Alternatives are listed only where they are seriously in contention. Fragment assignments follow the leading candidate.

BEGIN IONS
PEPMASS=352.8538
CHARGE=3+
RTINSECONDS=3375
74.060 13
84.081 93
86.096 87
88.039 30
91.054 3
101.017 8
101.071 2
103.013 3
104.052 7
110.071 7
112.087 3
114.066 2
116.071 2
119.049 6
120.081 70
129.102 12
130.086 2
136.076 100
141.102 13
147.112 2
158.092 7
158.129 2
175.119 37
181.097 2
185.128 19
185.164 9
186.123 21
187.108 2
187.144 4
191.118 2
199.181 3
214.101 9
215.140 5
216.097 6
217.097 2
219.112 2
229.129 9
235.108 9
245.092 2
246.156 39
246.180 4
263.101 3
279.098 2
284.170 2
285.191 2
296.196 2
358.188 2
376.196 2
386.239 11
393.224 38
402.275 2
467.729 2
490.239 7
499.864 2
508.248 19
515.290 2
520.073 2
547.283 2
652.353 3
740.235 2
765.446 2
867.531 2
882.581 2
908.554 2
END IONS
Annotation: 175.119 [y1 +R]; 246.156 [y2 +A]; 393.224 [y3 +F]; 508.248 [y4 +D]; 186.123 [b1 +[Carbamidomethyl]-K]; 285.191 [b2 +V]; 386.239 [b3 +T]; 158.092 [y1-NH3]; 229.129 [y2-NH3]; 376.196 [y3-NH3]; 490.239 [y4-H2O]; 158.129 [a1]; 191.118 [internal FA-CO]; 219.112 [internal FA]; 235.108 [internal DF-CO]; 263.101 [internal DF]; 279.098 [internal YD]; 74.060 [immonium T]; 84.081 [immonium K-NH3]; 88.039 [immonium D]; 112.087 [immonium R-NH3]; 120.081 [immonium F]; 136.076 [immonium Y]
Plausible peptides: {"[Carbamidomethyl]-KVTYDFAR": "65%", "K[Carbamidomethyl]VTYDFAR": "20%"}
Source protein: Isocitrate dehydrogenase [NADP] (icd, P56063) | Protein positions: 397-404 | Species: Helicobacter pylori | Observed mass: 1055.540 Da

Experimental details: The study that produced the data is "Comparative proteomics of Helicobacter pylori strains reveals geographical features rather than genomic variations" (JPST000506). Proteolysis was carried out with trypsin.